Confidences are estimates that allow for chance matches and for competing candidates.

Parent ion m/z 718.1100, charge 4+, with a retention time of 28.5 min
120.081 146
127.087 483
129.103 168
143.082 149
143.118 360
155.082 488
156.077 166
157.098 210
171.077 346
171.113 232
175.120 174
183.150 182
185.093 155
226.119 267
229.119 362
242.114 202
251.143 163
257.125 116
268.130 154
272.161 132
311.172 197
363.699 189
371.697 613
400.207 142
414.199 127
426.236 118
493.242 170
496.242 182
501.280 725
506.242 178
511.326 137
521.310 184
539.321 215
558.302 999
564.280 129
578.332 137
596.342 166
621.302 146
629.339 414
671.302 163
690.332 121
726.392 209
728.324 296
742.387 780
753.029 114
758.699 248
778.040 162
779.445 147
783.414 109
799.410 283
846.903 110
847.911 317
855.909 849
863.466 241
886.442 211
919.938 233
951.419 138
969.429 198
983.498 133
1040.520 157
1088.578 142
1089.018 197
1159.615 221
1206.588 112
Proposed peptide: GLTGPIGPP[Oxidation]GPAGAP[Oxidation]GDKGEAGPSGP[Oxidation]AGPTGAR (prob. 0.70)
Observed mass: 2868.411 Da
Assignments:
int. GP-CO: 127.087
int. P[Oxidation]G-CO: 143.082
a2: 143.118
int. GP: 155.082
int. AP[Oxidation]-CO: 157.098
int. P[Oxidation]G: 171.077
b2: 171.113
y1: 175.120
int. AP[Oxidation]: 185.093
int. GPA: 226.119
int. GAP[Oxidation]: 242.114
y5++: 251.143
int. GPP[Oxidation]: 268.130
b3: 272.161
b4-H2O: 311.172
y8++: 371.697
y9++: 400.207
int. P[Oxidation]GDK: 414.199
b5: 426.236
int. PP[Oxidation]GPAG: 493.242
y5: 501.280
a6: 511.326
b6-H2O: 521.310
b6: 539.321
y6: 558.302
b7-H2O: 578.332
b7: 596.342
y7: 629.339
y8: 742.387
y26+++: 758.699
y9: 799.410
y19-H2O++: 846.903
y19++: 855.909
b10: 863.466
y10: 886.442
y21++: 919.938
y11: 983.498
y12: 1040.520
b13: 1088.578
y25++: 1089.018
b14: 1159.615

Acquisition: Sample conditions: organism: Panthera tigris; material: bone; setting: modern museum specimen; extract: ammonium bicarbonate extraction, trypsin digestion. Enzyme used for proteolysis: trypsin. Spectra from Orbitrap Exploris 480, fragmentation method HCD.